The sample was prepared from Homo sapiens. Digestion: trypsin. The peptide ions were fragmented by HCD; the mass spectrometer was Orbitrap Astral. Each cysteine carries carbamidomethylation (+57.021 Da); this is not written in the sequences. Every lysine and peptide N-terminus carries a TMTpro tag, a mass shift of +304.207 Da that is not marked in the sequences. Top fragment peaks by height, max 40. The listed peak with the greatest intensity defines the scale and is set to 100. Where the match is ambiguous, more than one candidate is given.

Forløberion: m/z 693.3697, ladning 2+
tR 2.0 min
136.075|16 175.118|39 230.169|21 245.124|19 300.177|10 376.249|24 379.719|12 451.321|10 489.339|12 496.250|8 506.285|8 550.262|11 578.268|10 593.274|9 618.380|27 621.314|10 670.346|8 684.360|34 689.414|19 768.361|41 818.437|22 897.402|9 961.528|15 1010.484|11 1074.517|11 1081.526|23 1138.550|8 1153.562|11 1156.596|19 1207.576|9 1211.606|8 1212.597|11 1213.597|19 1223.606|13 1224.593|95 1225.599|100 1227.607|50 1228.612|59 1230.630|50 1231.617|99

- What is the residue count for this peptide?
  Its length is 10 residues.

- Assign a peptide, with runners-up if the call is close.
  {"AIEASNAYSR": 0.99}

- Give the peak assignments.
  m/z 175.118: y1
m/z 496.250: y4
m/z 768.361: y7
m/z 897.402: y8
m/z 1010.484: y9
m/z 376.249: b1
m/z 489.339: b2
m/z 618.380: b3
m/z 689.414: b4
m/z 961.528: b7
m/z 1211.606: b9
m/z 245.124: y2-17
m/z 593.274: y5-17
m/z 684.360: prec-18^2
m/z 136.075: imm(Y)

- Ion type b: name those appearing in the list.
  b1, b2, b3, b4, b7 and b9.

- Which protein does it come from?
  Laminin subunit alpha-5 (LAMA5, O15230), residues 2518 to 2527.

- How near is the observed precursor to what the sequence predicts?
  Error -1.6 ppm vs. calculated m/z 693.3708.

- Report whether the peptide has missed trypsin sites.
  None present.